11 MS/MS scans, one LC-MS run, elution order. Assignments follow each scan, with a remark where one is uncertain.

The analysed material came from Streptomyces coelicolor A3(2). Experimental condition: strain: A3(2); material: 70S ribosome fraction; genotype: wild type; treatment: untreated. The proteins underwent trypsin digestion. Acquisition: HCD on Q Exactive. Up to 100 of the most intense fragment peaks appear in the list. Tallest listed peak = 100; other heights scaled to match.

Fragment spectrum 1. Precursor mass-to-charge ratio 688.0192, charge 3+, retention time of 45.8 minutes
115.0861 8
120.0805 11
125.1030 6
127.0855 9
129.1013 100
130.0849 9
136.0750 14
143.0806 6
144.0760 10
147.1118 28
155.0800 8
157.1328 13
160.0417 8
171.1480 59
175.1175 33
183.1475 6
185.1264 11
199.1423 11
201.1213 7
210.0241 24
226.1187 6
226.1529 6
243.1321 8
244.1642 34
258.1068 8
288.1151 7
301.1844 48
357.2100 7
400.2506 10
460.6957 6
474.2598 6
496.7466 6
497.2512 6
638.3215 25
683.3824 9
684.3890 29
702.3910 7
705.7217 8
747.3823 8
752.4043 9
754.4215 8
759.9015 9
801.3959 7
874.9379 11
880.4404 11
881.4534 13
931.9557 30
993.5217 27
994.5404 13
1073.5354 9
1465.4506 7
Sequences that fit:
1) VVDTEYELGRDDVAVVGPK picked at isotope +1 0.90
Theoretical neutral mass: 2060.0426 Da
From protein: Integral membrane regulatory protein (SCO3033, Q9KZL1)
Position in protein: 161-179
Fragment assignments: 147.1118 [y1+], 244.1642 [y2+], 301.1844 [y3+], 400.2506 [y4+], 931.9557 [y17++], 199.1423 [b2+], 129.1013 [y1-H2O+], 130.0849 [y1-NH3+], 226.1529 [y2-H2O+], 171.1480 [a2+], 136.0750 [Y immonium]

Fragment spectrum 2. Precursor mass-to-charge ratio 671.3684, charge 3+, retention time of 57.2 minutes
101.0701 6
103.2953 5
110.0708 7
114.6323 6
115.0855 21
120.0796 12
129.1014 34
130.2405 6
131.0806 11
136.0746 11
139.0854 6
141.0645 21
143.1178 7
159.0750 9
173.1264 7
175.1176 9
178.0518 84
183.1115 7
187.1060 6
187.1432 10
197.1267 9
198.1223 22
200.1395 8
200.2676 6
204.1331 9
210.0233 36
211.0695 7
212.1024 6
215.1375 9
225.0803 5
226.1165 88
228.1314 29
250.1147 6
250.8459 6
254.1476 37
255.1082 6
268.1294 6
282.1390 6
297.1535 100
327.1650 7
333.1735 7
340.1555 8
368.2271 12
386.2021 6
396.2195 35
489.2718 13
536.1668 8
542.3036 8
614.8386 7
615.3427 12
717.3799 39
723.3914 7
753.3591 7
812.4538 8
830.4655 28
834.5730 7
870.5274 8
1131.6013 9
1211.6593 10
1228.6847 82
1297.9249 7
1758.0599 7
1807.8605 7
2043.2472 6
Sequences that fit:
1) GTLNPQAVPSTLIIDREGK picked at isotope +3 0.80
2) GTLN(deam)PQAVPSTLIIDREGK picked at isotope +2 0.05
A deamidated peptide is hard to tell from a heavier isotope of the unmodified one.
From protein: Secreted protein (SCO4472, Q9F2R7)
Position in protein: 179-197
Fragment assignments, taking the likeliest candidate: 204.1331 [y2+], 333.1735 [y3+], 489.2718 [y4+], 717.3799 [y6+], 830.4655 [y7+], 1228.6847 [y11+], 614.8386 [y11++], 812.4538 [y15++], 159.0750 [b2+], 386.2021 [b4+], 129.1014 [y1-H2O+], 187.1060 [y2-NH3+], 1211.6593 [y11-NH3+], 141.0645 [b2-H2O+], 254.1476 [b3-H2O+], 131.0806 [a2+], 297.1535 [internal PQA], 396.2195 [internal PQAV], 101.0701 [Q immonium], 615.3427 [y11++ M+1]

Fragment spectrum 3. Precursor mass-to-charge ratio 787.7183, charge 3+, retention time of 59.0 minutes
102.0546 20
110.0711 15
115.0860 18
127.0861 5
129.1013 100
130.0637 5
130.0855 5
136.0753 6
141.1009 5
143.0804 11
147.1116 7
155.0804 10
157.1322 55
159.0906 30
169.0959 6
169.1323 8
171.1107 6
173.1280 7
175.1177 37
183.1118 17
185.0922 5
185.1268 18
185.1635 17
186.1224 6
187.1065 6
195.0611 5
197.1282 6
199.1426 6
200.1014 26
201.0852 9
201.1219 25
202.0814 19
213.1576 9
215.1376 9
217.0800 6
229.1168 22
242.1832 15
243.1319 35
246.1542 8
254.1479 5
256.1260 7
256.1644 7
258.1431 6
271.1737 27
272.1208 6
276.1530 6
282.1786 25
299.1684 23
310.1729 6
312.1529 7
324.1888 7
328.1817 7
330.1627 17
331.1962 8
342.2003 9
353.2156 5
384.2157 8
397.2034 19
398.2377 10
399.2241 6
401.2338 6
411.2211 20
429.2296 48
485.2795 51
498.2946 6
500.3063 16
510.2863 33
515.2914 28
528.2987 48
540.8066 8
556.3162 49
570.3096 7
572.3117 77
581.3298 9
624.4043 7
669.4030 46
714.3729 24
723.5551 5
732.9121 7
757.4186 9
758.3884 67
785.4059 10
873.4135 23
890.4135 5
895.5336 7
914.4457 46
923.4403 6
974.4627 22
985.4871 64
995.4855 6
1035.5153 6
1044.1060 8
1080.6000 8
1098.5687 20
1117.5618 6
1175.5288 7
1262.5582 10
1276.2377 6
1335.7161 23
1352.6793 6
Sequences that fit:
1) ERLVSEAEALSNSTDWGPTAAR picked at isotope +1 0.99
Theoretical neutral mass: 2359.1404 Da
From protein: DUF349 domain-containing protein (SCO1511, Q8CK26)
Position in protein: 203-224
Fragment assignments: 175.1177 [y1+], 246.1542 [y2+], 515.2914 [y5+], 572.3117 [y6+], 758.3884 [y7+], 873.4135 [y8+], 974.4627 [y9+], 1175.5288 [y11+], 1262.5582 [y12+], 498.2946 [b4+], 714.3729 [b6+], 785.4059 [b7+], 914.4457 [b8+], 985.4871 [b9+], 1098.5687 [b10+], 102.0546 [a1+], 757.4186 [a7+], 256.1260 [internal GPT], 272.1208 [internal AEA], 429.2296 [internal LVSE], 159.0906 [W immonium]

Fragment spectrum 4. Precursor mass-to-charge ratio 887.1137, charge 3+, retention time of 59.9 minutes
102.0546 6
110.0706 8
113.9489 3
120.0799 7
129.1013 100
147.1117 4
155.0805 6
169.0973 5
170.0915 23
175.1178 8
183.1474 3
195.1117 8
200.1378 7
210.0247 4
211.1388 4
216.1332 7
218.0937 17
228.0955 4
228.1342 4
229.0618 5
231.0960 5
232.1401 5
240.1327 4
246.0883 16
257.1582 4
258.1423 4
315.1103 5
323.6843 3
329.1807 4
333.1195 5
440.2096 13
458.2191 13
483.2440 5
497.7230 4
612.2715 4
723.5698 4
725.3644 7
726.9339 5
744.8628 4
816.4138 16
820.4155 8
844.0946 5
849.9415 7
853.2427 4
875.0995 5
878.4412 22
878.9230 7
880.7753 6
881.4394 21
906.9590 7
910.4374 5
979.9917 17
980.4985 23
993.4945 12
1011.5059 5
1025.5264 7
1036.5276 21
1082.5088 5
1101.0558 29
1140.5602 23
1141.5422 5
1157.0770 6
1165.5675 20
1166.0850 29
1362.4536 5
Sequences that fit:
1) EAKEELFNLRFQAATGQLENHGR picked at isotope +1 0.90
Theoretical neutral mass: 2657.3310 Da
From protein: Large ribosomal subunit protein uL29 (rpmC, Q9L0D2)
Position in protein: 24-46
Fragment assignments: 175.1178 [y1+], 232.1401 [y2+], 483.2440 [y4+], 612.2715 [y5+], 725.3644 [y6+], 910.4374 [y8+], 1011.5059 [y9+], 1082.5088 [y10+], 979.9917 [y17++], 1036.5276 [y18++], 1101.0558 [y19++], 1165.5675 [y20++], 329.1807 [b3+], 458.2191 [b4+], 993.4945 [y9-H2O+], 1157.0770 [y20-NH3++], 440.2096 [b4-H2O+], 744.8628 [b12-NH3++], 102.0546 [a1+], 880.7753 [precursor-H2O+++], 110.0706 [H immonium], 120.0799 [F immonium], 980.4985 [y17++ M+1]

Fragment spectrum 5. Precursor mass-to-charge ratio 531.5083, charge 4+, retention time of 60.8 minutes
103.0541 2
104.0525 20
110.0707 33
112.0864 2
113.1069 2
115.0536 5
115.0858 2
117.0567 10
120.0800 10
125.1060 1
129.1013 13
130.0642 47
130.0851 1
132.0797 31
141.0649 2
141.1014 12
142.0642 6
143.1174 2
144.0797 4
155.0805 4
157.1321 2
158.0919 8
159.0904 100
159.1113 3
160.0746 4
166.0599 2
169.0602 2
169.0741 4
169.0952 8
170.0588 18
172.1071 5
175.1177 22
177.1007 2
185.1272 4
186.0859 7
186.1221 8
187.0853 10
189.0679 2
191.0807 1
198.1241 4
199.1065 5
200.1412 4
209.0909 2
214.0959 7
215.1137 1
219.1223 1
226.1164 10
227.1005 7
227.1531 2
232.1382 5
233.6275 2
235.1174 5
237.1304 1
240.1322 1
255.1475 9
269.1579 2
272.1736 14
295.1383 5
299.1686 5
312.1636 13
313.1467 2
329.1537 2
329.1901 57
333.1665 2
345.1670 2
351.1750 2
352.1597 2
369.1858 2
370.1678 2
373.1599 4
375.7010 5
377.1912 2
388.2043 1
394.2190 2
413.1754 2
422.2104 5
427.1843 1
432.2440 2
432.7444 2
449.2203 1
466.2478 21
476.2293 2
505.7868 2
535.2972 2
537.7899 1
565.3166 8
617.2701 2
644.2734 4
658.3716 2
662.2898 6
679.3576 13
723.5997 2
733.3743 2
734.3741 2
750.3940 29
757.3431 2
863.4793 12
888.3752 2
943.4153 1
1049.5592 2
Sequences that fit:
1) (cam)-MGSGKGSPEWWIANVHPGR 0.60
2) MGSGK(cam)GSPEWWIANVHPGR 0.10
The fragments leave the site open.
Fragment assignments, taking the likeliest candidate: 175.1177 [y1+], 232.1382 [y2+], 329.1901 [y3+], 466.2478 [y4+], 233.6275 [y4++], 565.3166 [y5+], 679.3576 [y6+], 750.3940 [y7+], 375.7010 [y7++], 863.4793 [y8+], 432.2440 [y8++], 1049.5592 [y9+], 189.0679 [b1+], 662.2898 [b7+], 888.3752 [b9+], 158.0919 [y1-NH3+], 215.1137 [y2-NH3+], 312.1636 [y3-NH3+], 449.2203 [y4-NH3+], 733.3743 [y7-NH3+], 644.2734 [b7-H2O+], 155.0805 [internal PG], 157.1321 [internal IA-CO], 185.1272 [internal IA], 186.0859 [internal AN], 186.1221 [internal GK], 199.1065 [internal PE-CO], 209.0909 [internal PE-H2O], 227.1005 [internal PE], 235.1174 [internal HP], 299.1686 [internal IAN], 345.1670 [internal WW-CO], 351.1750 [internal NVH], 373.1599 [internal WW], 413.1754 [internal PEW], 422.2104 [internal ANVH], 104.0525 [M immonium], 110.0707 [H immonium], 112.0864 [R-NH3 immonium], 159.0904 [W immonium], 432.7444 [y8++ M+1]

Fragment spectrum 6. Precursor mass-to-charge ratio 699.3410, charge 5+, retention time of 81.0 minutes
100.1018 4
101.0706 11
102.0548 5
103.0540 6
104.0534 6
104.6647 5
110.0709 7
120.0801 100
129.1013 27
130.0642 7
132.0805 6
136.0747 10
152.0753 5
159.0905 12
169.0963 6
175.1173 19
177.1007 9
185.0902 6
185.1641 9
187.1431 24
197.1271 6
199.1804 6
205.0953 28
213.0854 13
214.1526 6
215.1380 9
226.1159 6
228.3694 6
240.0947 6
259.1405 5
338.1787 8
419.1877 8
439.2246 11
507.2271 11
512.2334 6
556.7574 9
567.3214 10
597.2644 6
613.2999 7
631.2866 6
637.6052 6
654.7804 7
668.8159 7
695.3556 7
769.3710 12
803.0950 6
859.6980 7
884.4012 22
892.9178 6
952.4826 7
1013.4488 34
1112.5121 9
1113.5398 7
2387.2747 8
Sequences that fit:
1) FGVDPDIADKHWTILMNGQQLVEDSDKTYR picked at isotope +1 0.80
2) FGVDPDIADKHWTILMN(deam)GQQLVEDSDKTYR 0.05
A deamidated peptide is hard to tell from a heavier isotope of the unmodified one.
From protein: Lipoprotein (SCO4328, Q9KXM9)
Position in protein: 79-108
Fragment assignments, taking the likeliest candidate: 175.1173 [y1+], 338.1787 [y2+], 439.2246 [y3+], 567.3214 [y4+], 769.3710 [y6+], 884.4012 [y7+], 1013.4488 [y8+], 507.2271 [y8++], 1112.5121 [y9+], 556.7574 [y9++], 613.2999 [y10++], 205.0953 [b2+], 419.1877 [b4+], 668.8159 [y11-NH3++], 177.1007 [a2+], 185.0902 [internal DP-CO], 187.1431 [internal TI-CO], 197.1271 [internal TI-H2O], 213.0854 [internal DP], 215.1380 [internal TI], 512.2334 [internal PDIAD], 101.0706 [Q immonium], 102.0548 [E immonium], 104.0534 [M immonium], 110.0709 [H immonium], 120.0801 [F immonium], 136.0747 [Y immonium], 159.0905 [W immonium]

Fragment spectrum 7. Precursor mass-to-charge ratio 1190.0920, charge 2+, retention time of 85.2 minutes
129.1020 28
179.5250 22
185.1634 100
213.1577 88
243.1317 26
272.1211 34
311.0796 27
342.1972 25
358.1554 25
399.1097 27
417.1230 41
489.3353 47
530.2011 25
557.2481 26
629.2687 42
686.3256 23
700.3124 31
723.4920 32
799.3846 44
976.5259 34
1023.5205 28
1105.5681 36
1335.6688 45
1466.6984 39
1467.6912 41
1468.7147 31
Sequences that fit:
1) VLEDGDVAIMMVEAEATDKTIK picked at isotope +1 0.90
Theoretical neutral mass: 2377.1757 Da
From protein: Polyribonucleotide nucleotidyltransferase (pnp, Q8CJQ6)
Position in protein: 190-211
Fragment assignments: 489.3353 [y4+], 976.5259 [y9+], 1105.5681 [y10+], 1335.6688 [y12+], 1466.6984 [y13+], 213.1577 [b2+], 342.1972 [b3+], 629.2687 [b6+], 799.3846 [b8+], 129.1020 [y1-H2O+], 185.1634 [a2+], 243.1317 [internal LE], 272.1211 [internal GDV], 358.1554 [internal LED], 417.1230 [internal EDGD], 1467.6912 [y13+ M+1]

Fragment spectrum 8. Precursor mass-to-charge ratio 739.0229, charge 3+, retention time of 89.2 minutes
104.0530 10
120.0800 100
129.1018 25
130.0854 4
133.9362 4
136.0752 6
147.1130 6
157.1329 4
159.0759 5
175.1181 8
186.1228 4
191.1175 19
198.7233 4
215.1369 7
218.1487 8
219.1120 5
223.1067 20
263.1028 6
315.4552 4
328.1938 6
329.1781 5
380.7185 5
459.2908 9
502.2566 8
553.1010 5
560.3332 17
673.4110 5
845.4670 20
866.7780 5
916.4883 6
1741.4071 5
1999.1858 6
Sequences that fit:
1) AFGSSAEAIMAFDAGDLTLQAK picked at isotope +1 0.90
Theoretical neutral mass: 2213.0674 Da
From protein: DNA-directed RNA polymerase subunit beta' (rpoC, Q8CJT1)
Position in protein: 603-624
Fragment assignments: 147.1130 [y1+], 218.1487 [y2+], 459.2908 [y4+], 560.3332 [y5+], 673.4110 [y6+], 845.4670 [y8+], 219.1120 [b2+], 129.1018 [y1-H2O+], 130.0854 [y1-NH3+], 328.1938 [y3-H2O+], 329.1781 [y3-NH3+], 191.1175 [a2+], 159.0759 [internal SA], 215.1369 [internal LT], 263.1028 [internal FD], 104.0530 [M immonium], 120.0800 [F immonium]

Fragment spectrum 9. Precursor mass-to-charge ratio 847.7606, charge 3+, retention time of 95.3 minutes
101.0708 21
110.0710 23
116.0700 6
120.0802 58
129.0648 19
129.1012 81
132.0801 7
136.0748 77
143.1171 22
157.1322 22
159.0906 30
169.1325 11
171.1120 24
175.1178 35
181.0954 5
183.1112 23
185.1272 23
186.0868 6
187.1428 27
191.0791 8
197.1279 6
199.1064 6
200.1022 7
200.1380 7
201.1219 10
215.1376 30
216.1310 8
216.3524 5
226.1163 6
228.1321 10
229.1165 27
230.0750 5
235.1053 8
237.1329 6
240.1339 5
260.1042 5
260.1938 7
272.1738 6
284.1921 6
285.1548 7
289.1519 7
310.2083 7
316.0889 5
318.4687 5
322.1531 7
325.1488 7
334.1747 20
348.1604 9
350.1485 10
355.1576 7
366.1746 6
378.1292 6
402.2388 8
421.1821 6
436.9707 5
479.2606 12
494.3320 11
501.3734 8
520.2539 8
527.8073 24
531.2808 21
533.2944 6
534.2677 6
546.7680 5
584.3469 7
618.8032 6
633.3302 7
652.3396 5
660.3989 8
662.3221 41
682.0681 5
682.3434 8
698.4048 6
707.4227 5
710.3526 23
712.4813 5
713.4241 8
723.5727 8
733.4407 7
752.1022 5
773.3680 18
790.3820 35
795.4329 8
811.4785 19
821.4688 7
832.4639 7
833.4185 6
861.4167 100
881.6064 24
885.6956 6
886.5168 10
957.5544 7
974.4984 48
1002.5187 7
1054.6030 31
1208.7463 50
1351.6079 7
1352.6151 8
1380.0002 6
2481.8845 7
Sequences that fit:
1) LASKKGQDFTLDDFLAQMEQVR picked at isotope +1 0.99
Theoretical neutral mass: 2539.2741 Da
From protein: Signal recognition particle protein (ffh, O69874)
Position in protein: 359-380
Fragment assignments: 175.1178 [y1+], 402.2388 [y3+], 531.2808 [y4+], 662.3221 [y5+], 790.3820 [y6+], 861.4167 [y7+], 974.4984 [y8+], 618.8032 [y10++], 1351.6079 [y11+], 185.1272 [b2+], 713.4241 [b7+], 710.3526 [b13++], 479.2606 [b9-H2O++], 157.1322 [a2+], 378.1292 [internal DDF], 101.0708 [Q immonium], 120.0802 [F immonium], 1352.6151 [y11+ M+1]

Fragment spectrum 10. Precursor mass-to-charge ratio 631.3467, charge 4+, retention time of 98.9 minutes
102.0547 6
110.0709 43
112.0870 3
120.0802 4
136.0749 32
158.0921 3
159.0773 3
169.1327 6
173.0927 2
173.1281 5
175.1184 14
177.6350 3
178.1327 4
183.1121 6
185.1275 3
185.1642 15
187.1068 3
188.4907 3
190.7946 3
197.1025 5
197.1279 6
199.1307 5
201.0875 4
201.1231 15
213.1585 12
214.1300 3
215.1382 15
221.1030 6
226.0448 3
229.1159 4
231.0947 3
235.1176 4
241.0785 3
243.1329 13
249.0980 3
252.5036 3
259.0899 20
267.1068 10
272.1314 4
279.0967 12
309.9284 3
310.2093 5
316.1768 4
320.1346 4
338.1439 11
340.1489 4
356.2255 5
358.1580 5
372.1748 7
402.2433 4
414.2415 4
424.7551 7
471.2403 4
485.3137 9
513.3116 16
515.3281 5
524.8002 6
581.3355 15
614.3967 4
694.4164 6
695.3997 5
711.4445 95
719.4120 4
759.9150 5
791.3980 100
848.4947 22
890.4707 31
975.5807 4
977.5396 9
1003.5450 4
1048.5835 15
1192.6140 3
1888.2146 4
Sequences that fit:
1) GRTVVYDVLEEVIAEHPVLLNR picked at isotope +1 0.99
Theoretical neutral mass: 2520.3700 Da
From protein: DNA-directed RNA polymerase subunit beta' (rpoC, Q8CJT1)
Position in protein: 479-500
Fragment assignments: 175.1184 [y1+], 402.2433 [y3+], 515.3281 [y4+], 614.3967 [y5+], 711.4445 [y6+], 356.2255 [y6++], 848.4947 [y7+], 424.7551 [y7++], 977.5396 [y8+], 1048.5835 [y9+], 524.8002 [y9++], 581.3355 [y10++], 695.3997 [y12++], 759.9150 [y13++], 214.1300 [b2+], 158.0921 [b3++], 414.2415 [b4+], 513.3116 [b5+], 791.3980 [b7+], 890.4707 [b8+], 1003.5450 [b9+], 272.1314 [y2-NH3+], 694.4164 [y6-NH3+], 197.1025 [b2-NH3+], 485.3137 [a5+], 169.1327 [internal PV-CO], 173.0927 [internal AE-CO], 173.1281 [internal TV-CO], 183.1121 [internal TV-H2O], 185.1275 [internal IA], 185.1642 [internal VL-CO], 197.1279 [internal PV], 201.0875 [internal AE], 201.1231 [internal TV], 213.1585 [internal VL], 215.1382 [internal LE-CO], 229.1159 [internal EV], 231.0947 [internal EE-CO], 235.1176 [internal HP], 241.0785 [internal EE-H2O], 243.1329 [internal LE], 249.0980 [internal EH-H2O], 259.0899 [internal EE], 267.1068 [internal EH], 279.0967 [internal YD], 310.2093 [internal PVL], 320.1346 [internal AEH-H2O], 338.1439 [internal AEH], 340.1489 [internal EEV-H2O], 358.1580 [internal EEV], 372.1748 [internal LEE], 471.2403 [internal VLEE], 102.0547 [E immonium], 110.0709 [H immonium], 112.0870 [R-NH3 immonium], 136.0749 [Y immonium]

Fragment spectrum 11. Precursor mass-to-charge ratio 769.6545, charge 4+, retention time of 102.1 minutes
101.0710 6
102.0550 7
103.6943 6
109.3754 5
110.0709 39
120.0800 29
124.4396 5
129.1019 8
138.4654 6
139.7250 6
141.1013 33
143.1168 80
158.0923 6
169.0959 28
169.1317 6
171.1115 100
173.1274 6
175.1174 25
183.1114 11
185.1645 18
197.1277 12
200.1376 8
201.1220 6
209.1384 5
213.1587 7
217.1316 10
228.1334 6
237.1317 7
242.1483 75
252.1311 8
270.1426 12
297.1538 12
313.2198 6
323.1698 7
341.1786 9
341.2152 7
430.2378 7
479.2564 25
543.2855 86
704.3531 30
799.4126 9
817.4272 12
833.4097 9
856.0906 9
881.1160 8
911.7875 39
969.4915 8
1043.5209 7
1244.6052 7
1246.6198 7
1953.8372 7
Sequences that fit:
1) AVAVPATALAAGMLWFFRDPEREITQGR picked at isotope +2 0.60
Fragment assignments: 175.1174 [y1+], 430.2378 [y7++], 543.2855 [y9++], 911.7875 [y24+++], 171.1115 [b2+], 242.1483 [b3+], 341.2152 [b4+], 158.0923 [y1-NH3+], 143.1168 [a2+], 313.2198 [a4+], 141.1013 [internal PA-CO], 169.0959 [internal PA], 169.1317 [internal VP-CO], 197.1277 [internal VP], 252.1311 [internal PAT-H2O], 270.1426 [internal PAT], 341.1786 [internal PATA], 101.0710 [Q immonium], 102.0550 [E immonium], 120.0800 [F immonium]